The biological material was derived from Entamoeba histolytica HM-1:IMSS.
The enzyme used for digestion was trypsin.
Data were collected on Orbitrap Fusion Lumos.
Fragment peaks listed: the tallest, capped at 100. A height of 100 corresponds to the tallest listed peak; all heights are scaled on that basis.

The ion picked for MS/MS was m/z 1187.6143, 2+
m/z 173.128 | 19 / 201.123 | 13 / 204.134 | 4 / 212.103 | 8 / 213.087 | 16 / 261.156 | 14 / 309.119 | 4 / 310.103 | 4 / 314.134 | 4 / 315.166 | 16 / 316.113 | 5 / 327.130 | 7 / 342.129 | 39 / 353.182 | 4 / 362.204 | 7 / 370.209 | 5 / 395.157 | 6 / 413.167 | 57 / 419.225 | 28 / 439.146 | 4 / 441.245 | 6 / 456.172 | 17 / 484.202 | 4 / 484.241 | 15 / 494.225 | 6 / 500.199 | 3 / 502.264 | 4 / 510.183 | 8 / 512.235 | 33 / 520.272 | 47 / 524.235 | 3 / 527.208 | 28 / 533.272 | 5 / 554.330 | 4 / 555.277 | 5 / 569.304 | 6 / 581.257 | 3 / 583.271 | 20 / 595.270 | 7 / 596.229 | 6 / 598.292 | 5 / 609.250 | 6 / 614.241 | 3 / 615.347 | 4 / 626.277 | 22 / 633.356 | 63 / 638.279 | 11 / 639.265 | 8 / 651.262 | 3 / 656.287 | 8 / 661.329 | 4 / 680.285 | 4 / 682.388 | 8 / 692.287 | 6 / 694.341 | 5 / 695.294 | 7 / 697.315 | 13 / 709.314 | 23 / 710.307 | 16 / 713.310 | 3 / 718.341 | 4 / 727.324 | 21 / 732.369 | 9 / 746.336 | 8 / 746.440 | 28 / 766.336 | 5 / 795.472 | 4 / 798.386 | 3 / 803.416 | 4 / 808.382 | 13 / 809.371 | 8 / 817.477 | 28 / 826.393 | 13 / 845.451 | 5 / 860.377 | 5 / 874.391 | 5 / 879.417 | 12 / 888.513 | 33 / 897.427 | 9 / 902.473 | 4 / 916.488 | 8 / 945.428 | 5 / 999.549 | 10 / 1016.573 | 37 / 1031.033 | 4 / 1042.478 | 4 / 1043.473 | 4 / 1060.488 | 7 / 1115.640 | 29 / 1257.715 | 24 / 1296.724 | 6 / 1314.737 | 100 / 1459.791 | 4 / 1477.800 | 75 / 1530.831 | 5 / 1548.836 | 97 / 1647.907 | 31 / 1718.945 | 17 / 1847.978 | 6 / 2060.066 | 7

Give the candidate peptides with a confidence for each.
- SINPDEAVAYGAAVQAAILTGTGGK, 99%

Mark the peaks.
173.128: a2+
201.123: b2+
204.134: y2+
212.103: NP internal
213.087: PD internal
261.156: y3+
315.166: b3+
316.113: DEA internal
327.130: NPD internal
342.129: PDE internal
362.204: y4+
370.209: AAVQ internal
413.167: PDEA internal
419.225: y5+
456.172: NPDE internal
502.264: y6-H2O+
512.235: PDEAV internal
520.272: y6+
583.271: PDEAVA internal
615.347: y7-H2O+
633.356: y7+
638.279: b6-H2O+
639.265: b6-NH3+
656.287: b6+
709.314: b7-H2O+
727.324: b7+
746.440: y8+
808.382: b8-H2O+
809.371: b8-NH3+
817.477: y9+
826.393: b8+
879.417: b9-H2O+
888.513: y10+
897.427: b9+
999.549: y11-NH3+
1016.573: y11+
1042.478: b10-H2O+
1043.473: b10-NH3+
1060.488: b10+
1115.640: y12+
1257.715: y14+
1296.724: y15-H2O+
1314.737: y15+
1459.791: y16-H2O+
1477.800: y16+
1530.831: y17-H2O+
1548.836: y17+
1647.907: y18+
1718.945: y19+
1847.978: y20+
2060.066: y22+

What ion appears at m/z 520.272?
The peak at m/z 520.272 is the ion y6+, which here means the last 6 residues (TGTGGK), charge 1+.

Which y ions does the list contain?
y2, y3, y4, y5, y6, y7, y8, y9, y10, y11, y12, y14, y15, y16, y17, y18, y19, y20 and y22.

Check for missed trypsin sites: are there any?
There are none.

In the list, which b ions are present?
b2, b3, b6, b7, b8, b9 and b10.